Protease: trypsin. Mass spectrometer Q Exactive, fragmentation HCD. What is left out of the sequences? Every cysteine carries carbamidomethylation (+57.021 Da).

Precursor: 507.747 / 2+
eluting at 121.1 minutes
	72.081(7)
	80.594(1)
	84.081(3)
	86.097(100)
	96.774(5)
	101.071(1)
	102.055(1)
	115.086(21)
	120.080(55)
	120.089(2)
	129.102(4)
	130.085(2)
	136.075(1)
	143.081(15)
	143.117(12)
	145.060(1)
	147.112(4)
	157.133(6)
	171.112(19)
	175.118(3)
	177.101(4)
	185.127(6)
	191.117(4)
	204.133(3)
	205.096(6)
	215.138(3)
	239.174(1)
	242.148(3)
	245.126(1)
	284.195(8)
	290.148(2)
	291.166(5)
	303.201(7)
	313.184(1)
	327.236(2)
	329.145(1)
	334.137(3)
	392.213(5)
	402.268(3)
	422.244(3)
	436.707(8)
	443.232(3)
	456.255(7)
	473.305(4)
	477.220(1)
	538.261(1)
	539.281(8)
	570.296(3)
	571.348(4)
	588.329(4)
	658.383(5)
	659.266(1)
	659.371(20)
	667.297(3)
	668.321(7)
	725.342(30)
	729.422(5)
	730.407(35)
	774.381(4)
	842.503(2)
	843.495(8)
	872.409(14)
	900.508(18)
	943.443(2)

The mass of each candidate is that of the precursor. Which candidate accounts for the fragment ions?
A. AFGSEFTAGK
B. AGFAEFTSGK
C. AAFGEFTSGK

C, sequence AAFGEFTSGK. For the b and y ions, the match counts are 3 for A, 7 for B and 12 for C.

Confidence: very high, 99%
Peak labels:
84.081	K-NH3 immonium
102.055	E immonium
115.086	a2
120.080	F immonium
129.102	y1-H2O
130.085	y1-NH3
143.081	b2
147.112	y1
204.133	y2
290.148	b3
291.166	y3
334.137	internal-FGE
392.213	y4
436.707	y8++
539.281	y5
668.321	y6
725.342	y7
872.409	y8
943.443	y9